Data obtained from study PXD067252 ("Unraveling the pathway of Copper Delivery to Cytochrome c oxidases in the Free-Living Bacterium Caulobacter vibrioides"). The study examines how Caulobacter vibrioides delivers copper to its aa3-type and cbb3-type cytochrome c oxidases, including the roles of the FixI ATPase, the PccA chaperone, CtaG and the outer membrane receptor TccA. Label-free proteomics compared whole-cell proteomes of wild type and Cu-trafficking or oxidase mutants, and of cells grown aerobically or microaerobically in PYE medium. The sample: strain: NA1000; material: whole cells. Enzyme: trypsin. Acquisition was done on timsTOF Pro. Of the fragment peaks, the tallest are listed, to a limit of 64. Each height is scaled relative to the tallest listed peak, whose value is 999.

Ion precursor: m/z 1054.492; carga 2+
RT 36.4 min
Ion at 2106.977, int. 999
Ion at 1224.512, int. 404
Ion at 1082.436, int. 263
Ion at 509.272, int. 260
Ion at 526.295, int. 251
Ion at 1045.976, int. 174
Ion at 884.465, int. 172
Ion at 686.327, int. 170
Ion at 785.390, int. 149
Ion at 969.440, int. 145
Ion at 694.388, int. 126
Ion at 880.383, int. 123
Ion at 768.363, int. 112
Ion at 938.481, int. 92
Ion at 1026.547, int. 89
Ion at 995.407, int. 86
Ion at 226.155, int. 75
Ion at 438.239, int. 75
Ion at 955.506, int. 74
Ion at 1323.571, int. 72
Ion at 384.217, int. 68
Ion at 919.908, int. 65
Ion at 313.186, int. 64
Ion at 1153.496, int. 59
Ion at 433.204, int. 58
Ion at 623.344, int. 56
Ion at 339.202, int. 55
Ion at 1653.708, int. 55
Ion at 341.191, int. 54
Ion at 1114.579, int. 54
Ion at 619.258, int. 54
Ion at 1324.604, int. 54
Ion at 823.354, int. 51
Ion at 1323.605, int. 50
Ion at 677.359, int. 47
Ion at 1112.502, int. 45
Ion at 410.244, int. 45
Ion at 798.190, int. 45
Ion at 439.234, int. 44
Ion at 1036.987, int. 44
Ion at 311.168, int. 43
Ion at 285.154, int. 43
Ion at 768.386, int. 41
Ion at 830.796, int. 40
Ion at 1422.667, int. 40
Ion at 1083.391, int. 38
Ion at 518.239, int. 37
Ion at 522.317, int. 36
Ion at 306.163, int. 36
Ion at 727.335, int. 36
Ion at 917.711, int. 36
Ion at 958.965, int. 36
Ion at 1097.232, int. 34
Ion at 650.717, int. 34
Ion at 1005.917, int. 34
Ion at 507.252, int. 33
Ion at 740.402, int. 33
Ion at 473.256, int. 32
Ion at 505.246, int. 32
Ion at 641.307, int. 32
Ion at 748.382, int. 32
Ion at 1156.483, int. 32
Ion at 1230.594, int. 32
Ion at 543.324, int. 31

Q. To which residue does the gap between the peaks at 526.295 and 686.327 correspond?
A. Subtraction gives 160.032, which matches the residue mass of cysteine (C) with carbamidomethylation (160.031).

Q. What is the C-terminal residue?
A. That is arginine (R).

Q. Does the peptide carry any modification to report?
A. Yes, it is modified: carbamidomethylation on C7.

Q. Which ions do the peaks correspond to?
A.
  433.20 y3
  619.26 y5
  823.35 y7
  880.38 y8
  995.41 y9
  1082.44 y10
  1153.50 y11
  1224.51 y12
  1323.57 y13
  1422.67 y14
  1653.71 y16
  919.91 y18(2+)
  969.44 y19(2+)
  384.22 b4
  526.30 b6
  686.33 b7
  785.39 b8
  884.47 b9
  955.51 b10
  1026.55 b11
  438.24 b5-17
  509.27 b6-17
  768.36 b8-17
  938.48 b10-17
  1045.98 prec-17(2+)
  285.15 int(VNA)
  313.19 int(VVN)

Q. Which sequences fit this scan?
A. AVVNAAC(cam)VVAASDGGFDAEER (secure, 99%)

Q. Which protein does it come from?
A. Tellurium resistance protein terB (CCNA_03795, A0A0H3CCK0), residues 106 to 126.

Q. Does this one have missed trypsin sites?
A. No missed cleavages.

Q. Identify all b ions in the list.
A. b4, b6, b7, b8, b9, b10 and b11.